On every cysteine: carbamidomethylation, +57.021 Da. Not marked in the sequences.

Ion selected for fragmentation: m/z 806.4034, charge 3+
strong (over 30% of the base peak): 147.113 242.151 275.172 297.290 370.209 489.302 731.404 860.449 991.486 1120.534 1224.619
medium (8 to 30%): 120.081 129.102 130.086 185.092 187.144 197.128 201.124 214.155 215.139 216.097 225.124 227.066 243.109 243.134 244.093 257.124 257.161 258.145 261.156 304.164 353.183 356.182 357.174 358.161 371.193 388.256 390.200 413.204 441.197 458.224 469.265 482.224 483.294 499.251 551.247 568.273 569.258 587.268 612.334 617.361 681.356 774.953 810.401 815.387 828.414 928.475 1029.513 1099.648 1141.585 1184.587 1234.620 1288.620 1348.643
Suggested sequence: IQQLESELQDLEMENQTLQK (prob. 99%)
Error: +3.8 ppm
Explained intensity: 63%
Backbone bonds with an ion: 16 of 19
Protein match: Girdin (CCDC88A, Q3V6T2)
Taxon: Homo sapiens
Observed mass: 2416.188 Da
Peaks accounted for:
y1-H2O: 129.102
y1-NH3: 130.086
y1: 147.113
int TL-CO: 187.144
int TL-H2O: 197.128
a2: 214.155
int TL: 215.139
int QD-CO: 216.097
b2-NH3: 225.124
b2: 242.151
int NQ: 243.109
int LE: 243.134
int QD: 244.093
int QQ: 257.124
y2-H2O: 257.161
y2-NH3: 258.145
y2: 275.172
b3-NH3: 353.183
int LQD: 357.174
int DLE: 358.161
b3: 370.209
int QLE: 371.193
y3: 388.256
int QLES: 458.224
b4: 483.294
y4: 489.302
int QQLE: 499.251
b5: 612.334
y5: 617.361
b6-H2O: 681.356
y6: 731.404
b7-H2O: 810.401
b7: 828.414
y7: 860.449
y8: 991.486
y9: 1120.534
b10: 1184.587
y11: 1348.643

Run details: The sample material stems from Homo sapiens. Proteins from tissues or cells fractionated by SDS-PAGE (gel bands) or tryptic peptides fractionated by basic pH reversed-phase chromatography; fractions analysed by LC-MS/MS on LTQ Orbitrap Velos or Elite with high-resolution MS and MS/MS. The sample: clinical group: histologically normal; time: adult; material: pancreas; extract: basic reversed-phase peptide fractionation; method: basic reversed-phase fractionation, LTQ Orbitrap Elite; fraction: 02. For digestion, trypsin was used. Fragmented by HCD.